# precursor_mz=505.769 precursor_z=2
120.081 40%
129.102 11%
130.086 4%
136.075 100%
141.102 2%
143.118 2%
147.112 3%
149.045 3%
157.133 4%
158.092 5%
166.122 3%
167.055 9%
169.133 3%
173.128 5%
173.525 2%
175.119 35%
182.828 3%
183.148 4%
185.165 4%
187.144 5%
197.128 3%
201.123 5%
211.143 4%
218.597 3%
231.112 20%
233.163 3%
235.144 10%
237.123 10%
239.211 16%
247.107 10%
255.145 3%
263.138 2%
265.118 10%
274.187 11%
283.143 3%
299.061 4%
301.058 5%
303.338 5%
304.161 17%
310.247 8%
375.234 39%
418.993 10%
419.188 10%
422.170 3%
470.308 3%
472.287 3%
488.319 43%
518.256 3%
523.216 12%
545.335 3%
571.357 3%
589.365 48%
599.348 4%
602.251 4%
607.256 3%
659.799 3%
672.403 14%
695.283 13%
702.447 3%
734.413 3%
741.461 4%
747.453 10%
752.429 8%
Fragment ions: 175.119: y1 +R, 274.187: y2 +V, 375.234: y3 +T, 488.319: y4 +L, 589.365: y5 +T, 752.429: y6 +Y, 422.170: b3 +[-17.0265]-QFY, 523.216: b4 +T, 158.092: y1-NH3, 470.308: y4-H2O, 571.357: y5-H2O, 734.413: y6-H2O, 231.112: a2, 173.128: internal TV-CO, 201.123: internal TV, 237.123: internal YT-CO, 247.107: internal YT-H2O, 265.118: internal YT, 120.081: imm. F, 136.075: imm. Y
Putative peptide: [-17.0265]-QFYTLTVR
Est. probability: 0.99
Alternatives: n/a
Formula: C48H71N11O13
Matched intensity: 64%
Backbone bonds with an ion: 6 of 7
Protein match: Protocadherin Fat 4 (FAT4, A0A2B4T2G2)
Species: Stylophora pistillata

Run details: Digestion enzyme: trypsin. Acquired on Q Exactive HF.